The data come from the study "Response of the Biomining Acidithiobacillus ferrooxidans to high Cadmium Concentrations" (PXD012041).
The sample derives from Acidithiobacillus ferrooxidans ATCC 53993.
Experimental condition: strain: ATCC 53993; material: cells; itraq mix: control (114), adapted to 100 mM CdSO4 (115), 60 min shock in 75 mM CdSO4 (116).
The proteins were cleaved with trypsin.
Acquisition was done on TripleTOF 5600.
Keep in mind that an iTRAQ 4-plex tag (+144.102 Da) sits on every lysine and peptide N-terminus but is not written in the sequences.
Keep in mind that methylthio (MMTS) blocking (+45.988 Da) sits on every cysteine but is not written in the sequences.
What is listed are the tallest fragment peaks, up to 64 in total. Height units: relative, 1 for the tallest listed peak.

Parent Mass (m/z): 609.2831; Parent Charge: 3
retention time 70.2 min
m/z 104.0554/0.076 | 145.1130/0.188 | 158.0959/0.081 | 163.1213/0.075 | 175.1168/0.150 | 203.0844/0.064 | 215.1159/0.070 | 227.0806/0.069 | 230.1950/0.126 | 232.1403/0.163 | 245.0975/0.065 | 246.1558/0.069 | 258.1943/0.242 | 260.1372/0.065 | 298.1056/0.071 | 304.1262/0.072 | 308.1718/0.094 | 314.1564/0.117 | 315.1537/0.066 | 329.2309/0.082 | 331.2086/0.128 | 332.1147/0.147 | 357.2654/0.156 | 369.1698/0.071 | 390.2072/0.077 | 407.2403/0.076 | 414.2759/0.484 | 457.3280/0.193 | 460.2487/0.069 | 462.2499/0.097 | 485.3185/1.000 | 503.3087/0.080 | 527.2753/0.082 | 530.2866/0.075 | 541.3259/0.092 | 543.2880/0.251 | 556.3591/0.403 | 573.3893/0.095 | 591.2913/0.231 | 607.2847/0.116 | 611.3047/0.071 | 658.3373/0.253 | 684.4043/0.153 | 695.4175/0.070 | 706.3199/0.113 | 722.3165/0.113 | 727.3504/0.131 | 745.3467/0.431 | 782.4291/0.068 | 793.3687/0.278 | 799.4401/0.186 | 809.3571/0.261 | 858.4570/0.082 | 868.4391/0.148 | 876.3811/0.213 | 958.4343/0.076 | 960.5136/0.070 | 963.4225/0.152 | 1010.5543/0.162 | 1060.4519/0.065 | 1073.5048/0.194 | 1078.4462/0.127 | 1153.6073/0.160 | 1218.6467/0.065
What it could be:
1. LVGAAQDSM[Oxidation]SDEMVGR	0.95
Explained intensity: 47% | From protein: DUF1641 domain-containing protein (DN052_09355, A0A2W1K283) | Protein positions: 39-54 | Precursor neutral mass: 1824.827 Da
Peak assignments: 104.0554 M immonium; 175.1168 y_1; 215.1159 y_2-NH3; 230.1950 a_1; 232.1403 y_2; 258.1943 b_1; 331.2086 y_3; 357.2654 b_2; 414.2759 b_3; 457.3280 a_4; 462.2499 y_4; 485.3185 b_4; 556.3591 b_5; 591.2913 y_5; 684.4043 b_6; 706.3199 y_6; 782.4291 b_7-NH3; 799.4401 b_7; 876.3811 y_8-CH4SO; 963.4225 y_9-CH4SO; 1078.4462 y_10-CH4SO